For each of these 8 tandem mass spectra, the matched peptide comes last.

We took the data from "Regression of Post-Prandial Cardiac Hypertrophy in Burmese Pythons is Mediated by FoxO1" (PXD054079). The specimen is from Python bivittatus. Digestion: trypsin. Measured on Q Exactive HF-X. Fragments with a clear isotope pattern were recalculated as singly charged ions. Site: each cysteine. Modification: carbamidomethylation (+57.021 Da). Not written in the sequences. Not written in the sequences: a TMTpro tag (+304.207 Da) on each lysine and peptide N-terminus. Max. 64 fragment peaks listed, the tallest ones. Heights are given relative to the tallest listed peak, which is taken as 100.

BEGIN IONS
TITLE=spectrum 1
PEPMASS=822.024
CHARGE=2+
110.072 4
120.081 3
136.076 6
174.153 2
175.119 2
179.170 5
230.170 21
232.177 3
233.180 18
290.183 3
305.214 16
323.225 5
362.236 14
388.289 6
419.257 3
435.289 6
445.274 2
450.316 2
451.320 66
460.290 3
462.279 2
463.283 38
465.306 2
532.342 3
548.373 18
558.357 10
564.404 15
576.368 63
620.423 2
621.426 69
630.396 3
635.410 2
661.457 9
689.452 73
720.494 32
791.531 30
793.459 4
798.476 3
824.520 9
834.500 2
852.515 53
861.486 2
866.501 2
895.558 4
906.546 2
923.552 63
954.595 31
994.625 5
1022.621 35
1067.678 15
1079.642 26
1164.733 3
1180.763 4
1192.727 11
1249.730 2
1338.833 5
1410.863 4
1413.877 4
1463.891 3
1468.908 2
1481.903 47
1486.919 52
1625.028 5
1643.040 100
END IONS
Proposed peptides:
#1 GTIIYAVGIK | 0.99
Matched intensity: 78% | Bonds covered: 9 of 9
Peak labels:
mz,ion
136.08,imm. Y
305.21,cleaved tag
362.24,b1
435.29,a2
445.27,b2-H2O
451.32,y1
463.28,b2
548.37,a3
558.36,b3-H2O
564.40,y2
576.37,b3
621.43,y3
661.46,a4
689.45,b4
720.49,y4
791.53,y5
824.52,a5
834.50,b5-H2O
852.52,b5
895.56,a6
923.55,b6
954.60,y6
994.63,a7
1022.62,b7
1067.68,y7
1079.64,b8
1164.73,a9
1180.76,y8
1192.73,b9
1643.04,p

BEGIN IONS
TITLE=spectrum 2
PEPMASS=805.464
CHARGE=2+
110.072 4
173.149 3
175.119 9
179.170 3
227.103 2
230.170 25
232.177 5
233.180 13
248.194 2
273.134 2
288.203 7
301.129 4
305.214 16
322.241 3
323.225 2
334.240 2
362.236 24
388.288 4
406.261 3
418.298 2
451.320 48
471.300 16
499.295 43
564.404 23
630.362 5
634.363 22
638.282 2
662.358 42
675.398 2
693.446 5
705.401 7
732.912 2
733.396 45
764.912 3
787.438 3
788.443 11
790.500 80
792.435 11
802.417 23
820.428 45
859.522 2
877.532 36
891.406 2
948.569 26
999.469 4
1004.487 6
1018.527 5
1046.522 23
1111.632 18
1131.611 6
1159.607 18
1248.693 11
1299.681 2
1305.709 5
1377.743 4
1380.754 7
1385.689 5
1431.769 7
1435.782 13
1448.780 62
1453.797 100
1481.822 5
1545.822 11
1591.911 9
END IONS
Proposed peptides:
#1 GHYASPEIK | 0.99
Matched intensity: 63% | Bonds covered: 8 of 8
Peak labels:
mz,ion
110.07,imm. H
227.10,int PE
273.13,int HY-CO
301.13,int HY
305.21,cleaved tag
334.24,a1
362.24,b1
451.32,y1
471.30,a2
499.30,b2
564.40,y2
634.36,a3
662.36,b3
693.45,y3
705.40,a4
733.40,b4
790.50,y4
792.44,a5
802.42,b5-H2O
820.43,b5
859.52,y5-H2O
877.53,y5
948.57,y6
1018.53,a7
1046.52,b7
1111.63,y7
1131.61,a8
1159.61,b8
1248.69,y8

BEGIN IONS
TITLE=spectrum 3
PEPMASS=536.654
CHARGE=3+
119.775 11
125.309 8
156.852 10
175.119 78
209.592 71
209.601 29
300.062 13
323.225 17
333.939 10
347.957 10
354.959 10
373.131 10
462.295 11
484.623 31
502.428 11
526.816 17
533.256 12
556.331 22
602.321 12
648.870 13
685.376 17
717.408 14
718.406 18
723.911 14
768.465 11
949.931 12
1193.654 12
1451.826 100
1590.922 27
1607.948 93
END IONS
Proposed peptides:
#1 AKDEPQRR | 0.90
Matched intensity: 33% | Bonds covered: 3 of 7
Peak labels:
mz,ion
175.12,y1
462.30,b3²⁺
526.82,b4²⁺
556.33,y4
685.38,y5
1607.95,p

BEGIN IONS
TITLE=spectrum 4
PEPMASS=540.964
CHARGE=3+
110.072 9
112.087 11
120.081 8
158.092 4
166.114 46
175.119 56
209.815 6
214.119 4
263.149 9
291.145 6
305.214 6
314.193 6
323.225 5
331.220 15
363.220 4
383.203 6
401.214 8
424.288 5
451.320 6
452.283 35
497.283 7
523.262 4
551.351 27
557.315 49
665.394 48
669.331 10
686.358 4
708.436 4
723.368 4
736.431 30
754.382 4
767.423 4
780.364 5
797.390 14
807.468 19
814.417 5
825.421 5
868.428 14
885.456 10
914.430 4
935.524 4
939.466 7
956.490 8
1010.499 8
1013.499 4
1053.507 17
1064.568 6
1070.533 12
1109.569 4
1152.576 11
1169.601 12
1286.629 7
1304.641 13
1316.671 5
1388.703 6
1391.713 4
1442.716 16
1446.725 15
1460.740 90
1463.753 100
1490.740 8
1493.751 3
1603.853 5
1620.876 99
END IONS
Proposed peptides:
#1 FVNAAQEPERR | 0.99
Matched intensity: 62% | Bonds covered: 9 of 10
Peak labels:
mz,ion
112.09,imm. R-NH3
120.08,imm. F
158.09,y1-NH3
166.11,y2²⁺
175.12,y1
214.12,int VN
305.21,cleaved tag
314.19,y2-NH3
331.22,y2
383.20,int PER
424.29,a1
452.28,b1
551.35,b2
557.32,y4
665.39,b3
669.33,y5-NH3
686.36,y5
708.44,a4
736.43,b4
797.39,y6-NH3
807.47,b5
814.42,y6
868.43,y7-NH3
885.46,y7
935.52,b6
939.47,y8-NH3
956.49,y8
1053.51,y9-NH3
1064.57,b7
1070.53,y9
1152.58,y10-NH3
1169.60,y10
1620.88,p

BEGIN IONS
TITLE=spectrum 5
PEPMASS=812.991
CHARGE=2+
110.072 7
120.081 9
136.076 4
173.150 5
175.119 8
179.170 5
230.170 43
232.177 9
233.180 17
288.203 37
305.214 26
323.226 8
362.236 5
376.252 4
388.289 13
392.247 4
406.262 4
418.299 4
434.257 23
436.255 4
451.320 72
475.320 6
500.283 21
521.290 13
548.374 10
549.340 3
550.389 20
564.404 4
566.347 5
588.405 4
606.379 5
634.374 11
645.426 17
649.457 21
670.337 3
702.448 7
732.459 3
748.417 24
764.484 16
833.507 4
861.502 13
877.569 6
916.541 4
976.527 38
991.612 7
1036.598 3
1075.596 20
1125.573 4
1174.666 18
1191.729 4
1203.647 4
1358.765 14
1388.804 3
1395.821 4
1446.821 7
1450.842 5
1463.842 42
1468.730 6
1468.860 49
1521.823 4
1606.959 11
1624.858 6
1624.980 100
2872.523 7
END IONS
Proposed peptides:
#1 ESLNIDVVK | 0.99
Matched intensity: 50% | Bonds covered: 8 of 8
Peak labels:
mz,ion
305.21,cleaved tag
406.26,a1
434.26,b1
451.32,y1
521.29,b2
550.39,y2
606.38,a3
634.37,b3
649.46,y3
748.42,b4
764.48,y4
833.51,a5
861.50,b5
877.57,y5
976.53,b6
991.61,y6
1075.60,b7
1174.67,b8
1191.73,y8
1624.98,p

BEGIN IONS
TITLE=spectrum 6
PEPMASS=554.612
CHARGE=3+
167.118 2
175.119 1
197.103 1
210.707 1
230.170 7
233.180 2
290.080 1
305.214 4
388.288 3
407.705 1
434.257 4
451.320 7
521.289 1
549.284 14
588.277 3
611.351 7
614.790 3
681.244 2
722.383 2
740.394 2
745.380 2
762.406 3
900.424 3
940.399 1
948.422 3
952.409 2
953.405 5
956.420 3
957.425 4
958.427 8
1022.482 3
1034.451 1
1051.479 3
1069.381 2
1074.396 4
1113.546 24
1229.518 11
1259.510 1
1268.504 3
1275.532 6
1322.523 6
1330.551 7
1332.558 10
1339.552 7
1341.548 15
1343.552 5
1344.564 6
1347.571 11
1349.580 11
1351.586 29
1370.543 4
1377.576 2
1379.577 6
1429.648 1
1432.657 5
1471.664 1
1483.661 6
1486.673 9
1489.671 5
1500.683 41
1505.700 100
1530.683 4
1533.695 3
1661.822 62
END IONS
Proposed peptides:
#1 EDGRCECK | 0.90
Matched intensity: 27% | Bonds covered: 6 of 7
Peak labels:
mz,ion
305.21,cleaved tag
434.26,b1
451.32,y1
521.29,a2
549.28,b2
611.35,y2
614.79,y7²⁺
722.38,y3-H2O
740.39,y3
745.38,b4-NH3
762.41,b4
900.42,y4
1034.45,b6-NH3
1051.48,b6
1113.55,y6
1661.82,p

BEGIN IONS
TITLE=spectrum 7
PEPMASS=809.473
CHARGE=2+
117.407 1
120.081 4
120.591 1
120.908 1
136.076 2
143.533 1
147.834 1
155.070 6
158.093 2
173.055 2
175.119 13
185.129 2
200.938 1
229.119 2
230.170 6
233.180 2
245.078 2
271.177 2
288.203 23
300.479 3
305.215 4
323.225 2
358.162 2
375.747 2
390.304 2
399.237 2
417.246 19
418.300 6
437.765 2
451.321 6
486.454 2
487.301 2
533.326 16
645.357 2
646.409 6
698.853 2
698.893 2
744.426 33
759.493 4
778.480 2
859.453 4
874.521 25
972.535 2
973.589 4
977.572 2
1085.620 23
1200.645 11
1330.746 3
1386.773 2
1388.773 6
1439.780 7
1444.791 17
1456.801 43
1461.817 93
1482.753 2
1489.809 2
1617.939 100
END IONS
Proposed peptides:
#1 LDILDVLDEIR | 0.99
Matched intensity: 57% | Bonds covered: 9 of 10
Peak labels:
mz,ion
158.09,y1-NH3
175.12,y1
271.18,y2-NH3
288.20,y2
305.22,cleaved tag
358.16,int LDE
390.30,a1
399.24,y3-H2O
417.25,y3
418.30,b1
533.33,b2
645.36,y5
646.41,b3
744.43,y6
759.49,b4
859.45,y7
874.52,b5
972.54,y8
973.59,b6
1085.62,y9
1200.65,y10
1330.75,b9
1617.94,p

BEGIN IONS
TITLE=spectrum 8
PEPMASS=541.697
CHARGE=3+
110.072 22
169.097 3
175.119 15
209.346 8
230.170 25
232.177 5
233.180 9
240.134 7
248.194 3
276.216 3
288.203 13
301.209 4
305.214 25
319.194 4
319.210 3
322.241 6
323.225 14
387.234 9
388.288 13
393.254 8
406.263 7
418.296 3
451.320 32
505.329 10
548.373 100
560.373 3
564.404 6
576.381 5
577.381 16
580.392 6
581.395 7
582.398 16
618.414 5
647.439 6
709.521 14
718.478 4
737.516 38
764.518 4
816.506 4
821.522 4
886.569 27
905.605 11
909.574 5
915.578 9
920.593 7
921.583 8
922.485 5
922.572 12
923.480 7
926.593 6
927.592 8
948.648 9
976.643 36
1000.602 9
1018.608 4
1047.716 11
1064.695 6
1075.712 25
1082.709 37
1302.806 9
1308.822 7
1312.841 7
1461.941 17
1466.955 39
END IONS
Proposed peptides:
#1 KPAAVPK | 0.98
Matched intensity: 42% | Bonds covered: 5 of 6
Peak labels:
mz,ion
240.13,int PAA
305.21,cleaved tag
451.32,y1
548.37,y2
647.44,y3
709.52,a1
718.48,y4
737.52,b1
886.57,y6
905.61,b3
948.65,a4
976.64,b4
1047.72,a5
1075.71,b5